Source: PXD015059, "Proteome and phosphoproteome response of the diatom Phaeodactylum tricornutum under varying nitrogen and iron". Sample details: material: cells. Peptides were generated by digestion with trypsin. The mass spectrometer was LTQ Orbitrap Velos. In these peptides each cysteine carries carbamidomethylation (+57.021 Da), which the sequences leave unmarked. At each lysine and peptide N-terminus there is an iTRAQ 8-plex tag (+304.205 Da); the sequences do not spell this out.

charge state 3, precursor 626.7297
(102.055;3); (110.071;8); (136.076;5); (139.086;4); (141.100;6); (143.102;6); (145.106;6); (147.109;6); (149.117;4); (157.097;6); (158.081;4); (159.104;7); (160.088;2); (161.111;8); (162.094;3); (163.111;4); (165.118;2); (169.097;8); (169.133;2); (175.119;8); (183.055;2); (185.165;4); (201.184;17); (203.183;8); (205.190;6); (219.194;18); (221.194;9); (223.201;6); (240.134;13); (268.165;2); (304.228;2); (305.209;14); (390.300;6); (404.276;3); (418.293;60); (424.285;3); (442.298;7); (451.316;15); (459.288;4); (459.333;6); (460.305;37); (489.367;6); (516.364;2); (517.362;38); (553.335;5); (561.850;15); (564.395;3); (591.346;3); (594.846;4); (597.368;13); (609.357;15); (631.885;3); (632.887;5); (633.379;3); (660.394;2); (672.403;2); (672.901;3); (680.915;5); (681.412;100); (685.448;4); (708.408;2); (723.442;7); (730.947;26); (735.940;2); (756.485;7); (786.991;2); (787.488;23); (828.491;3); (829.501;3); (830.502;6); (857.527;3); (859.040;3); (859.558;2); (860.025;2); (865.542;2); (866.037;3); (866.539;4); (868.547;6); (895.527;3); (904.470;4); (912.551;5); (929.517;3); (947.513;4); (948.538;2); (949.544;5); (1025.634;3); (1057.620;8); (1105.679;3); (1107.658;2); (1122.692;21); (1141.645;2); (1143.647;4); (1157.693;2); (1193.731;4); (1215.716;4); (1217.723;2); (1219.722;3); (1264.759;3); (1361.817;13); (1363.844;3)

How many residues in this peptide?
12 residues in total.

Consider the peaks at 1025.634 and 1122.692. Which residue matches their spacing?
The residue mass of proline (P) is 97.053, which matches the gap of 97.058.

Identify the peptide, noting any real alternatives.
  LVPAAPLSAFRK (confident, 99%)

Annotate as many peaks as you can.
141.100 = int(PA-CO), 169.097 = int(PA), 240.134 = int(PAA), 268.165 = int(VPA), 305.209 = whole tag, 390.300 = a1, 418.293 = b1, 451.316 = y1, 489.367 = a2, 517.362 = b2, 553.335 = y7-NH3^2, 561.850 = y7^2, 597.368 = y8^2, 632.887 = y9^2, 672.403 = y10-H2O^2, 672.901 = y10-NH3^2, 681.412 = y10^2, 685.448 = b4, 730.947 = y11^2, 756.485 = b5, 895.527 = y5-NH3, 912.551 = y5, 1025.634 = y6, 1105.679 = y7-NH3, 1122.692 = y7, 1193.731 = y8, 1264.759 = y9, 1361.817 = y10

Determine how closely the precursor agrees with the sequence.
The expected m/z is 626.7310, making the error -2.1 ppm.

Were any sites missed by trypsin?
Missed cleavages: 1; C-terminal to R11.